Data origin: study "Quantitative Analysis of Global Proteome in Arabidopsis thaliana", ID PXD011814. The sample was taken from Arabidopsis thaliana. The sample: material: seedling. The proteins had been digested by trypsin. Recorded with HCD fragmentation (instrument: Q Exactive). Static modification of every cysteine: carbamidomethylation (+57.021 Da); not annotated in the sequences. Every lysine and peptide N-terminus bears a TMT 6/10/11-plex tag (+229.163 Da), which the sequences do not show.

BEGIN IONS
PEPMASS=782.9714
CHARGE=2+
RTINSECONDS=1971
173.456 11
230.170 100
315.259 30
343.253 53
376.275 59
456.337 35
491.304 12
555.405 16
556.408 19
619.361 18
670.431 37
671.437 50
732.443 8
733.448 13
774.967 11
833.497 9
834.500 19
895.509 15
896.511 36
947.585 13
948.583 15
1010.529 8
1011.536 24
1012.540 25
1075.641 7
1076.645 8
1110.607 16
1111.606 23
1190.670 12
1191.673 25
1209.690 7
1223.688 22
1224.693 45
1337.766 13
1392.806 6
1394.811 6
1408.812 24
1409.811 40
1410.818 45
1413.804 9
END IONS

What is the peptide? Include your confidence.
1) ILVDYLQDK, probability 0.99

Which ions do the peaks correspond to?
* 230.170 = intact tag
* 315.259 = a1
* 343.253 = b1
* 376.275 = y1
* 456.337 = b2
* 491.304 = y2
* 555.405 = b3
* 619.361 = y3
* 670.431 = b4
* 732.443 = y4
* 833.497 = b5
* 895.509 = y5
* 1010.529 = y6

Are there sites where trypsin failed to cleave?
None were missed.

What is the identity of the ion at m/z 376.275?
At m/z 376.275 the ion is y1, which denotes the last residue (K), charge 1+.

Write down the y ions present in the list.
y1, y2, y3, y4, y5 and y6.

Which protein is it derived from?
Large ribosomal subunit protein bL12cz (RPL12A, P36210), residues 83 to 91 (shared; other genes: 4).